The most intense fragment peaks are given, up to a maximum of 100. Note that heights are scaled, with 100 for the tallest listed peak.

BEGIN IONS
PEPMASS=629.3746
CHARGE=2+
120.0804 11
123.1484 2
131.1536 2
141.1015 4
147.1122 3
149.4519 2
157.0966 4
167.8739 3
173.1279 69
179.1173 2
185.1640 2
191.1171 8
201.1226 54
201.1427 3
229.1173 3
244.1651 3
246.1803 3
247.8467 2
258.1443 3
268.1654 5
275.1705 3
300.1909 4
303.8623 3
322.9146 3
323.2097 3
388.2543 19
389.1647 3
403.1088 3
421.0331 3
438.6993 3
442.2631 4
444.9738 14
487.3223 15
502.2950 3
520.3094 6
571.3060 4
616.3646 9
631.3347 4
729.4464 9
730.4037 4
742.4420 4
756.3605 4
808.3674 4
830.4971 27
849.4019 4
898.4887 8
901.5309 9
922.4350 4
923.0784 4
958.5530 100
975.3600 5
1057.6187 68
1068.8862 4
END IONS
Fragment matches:
147.1122,y1+
275.1705,y2+
388.2543,y3+
487.3223,y4+
616.3646,y5+
729.4464,y6+
830.4971,y7+
901.5309,y8+
958.5530,y9+
1057.6187,y10+
201.1226,b2+
300.1909,b3+
258.1443,y2-NH3+
442.2631,y8-H2O++
520.3094,y10-H2O++
173.1279,a2+
157.0966,int. VG
229.1173,int. EV
Ranked matches:
  SIVGATLEVIQK - 0.99
Mods: none
Calculated monoisotopic mass: 1256.7340 Da
Matched intensity: 74%

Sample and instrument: The sample under study is from Arabidopsis thaliana. Co-immunoprecipitation with anti-YFP beads coupled to shotgun proteomics was used to identify proteins bound to the plastid protein MKIP1 in Arabidopsis lines expressing MKIP1-YFP, with untransformed wild-type (Col-0) plants as controls. Three independent experiments with multiple replicate plants were analysed separately. Sample conditions: strain: Col-0; extract: anti-YFP co-immunoprecipitate. Peptides were generated by digestion with trypsin. Analysis was carried out on Q Exactive. These are deconvoluted peaks, so an ion of higher charge, the precursor included, can appear at its 1+ m/z.